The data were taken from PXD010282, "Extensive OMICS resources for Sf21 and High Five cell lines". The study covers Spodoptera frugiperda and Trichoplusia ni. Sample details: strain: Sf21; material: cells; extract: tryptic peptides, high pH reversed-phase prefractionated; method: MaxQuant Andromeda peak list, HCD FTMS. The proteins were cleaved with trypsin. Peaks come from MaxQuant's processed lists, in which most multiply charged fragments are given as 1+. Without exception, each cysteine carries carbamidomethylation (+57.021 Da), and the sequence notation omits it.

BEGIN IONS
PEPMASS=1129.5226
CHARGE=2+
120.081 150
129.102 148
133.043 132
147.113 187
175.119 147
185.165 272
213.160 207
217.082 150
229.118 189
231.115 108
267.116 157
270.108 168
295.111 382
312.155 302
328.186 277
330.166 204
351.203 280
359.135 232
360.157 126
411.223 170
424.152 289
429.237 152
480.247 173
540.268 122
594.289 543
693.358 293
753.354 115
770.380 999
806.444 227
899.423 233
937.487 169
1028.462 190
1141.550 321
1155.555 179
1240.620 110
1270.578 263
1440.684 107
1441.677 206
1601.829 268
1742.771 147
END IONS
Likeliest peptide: VLDTACGTGIDSMMLVNEGFK (90%)
Mods: only the fixed ones; Chemical formula: C95H156N24O33S3; Error: -5.4 ppm; Backbone bonds with an ion: 13 of 20; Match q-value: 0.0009; Observed mass: 2257.031 Da
Ion assignments: 147.113 = y1+, 351.203 = y3+, 480.247 = y4+, 594.289 = y5+, 693.358 = y6+, 806.444 = y7+, 937.487 = y8+, 1155.555 = y10+, 1270.578 = y11+, 1440.684 = y13+, 213.160 = b2+, 328.186 = b3+, 429.237 = b4+, 129.102 = y1-H2O+, 411.223 = b4-H2O+, 185.165 = a2+, 217.082 = internal DT, 229.118 = internal LD, 312.155 = internal LDT-H2O, 330.166 = internal LDT, 120.081 = immonium F, 133.043 = immonium C(cam)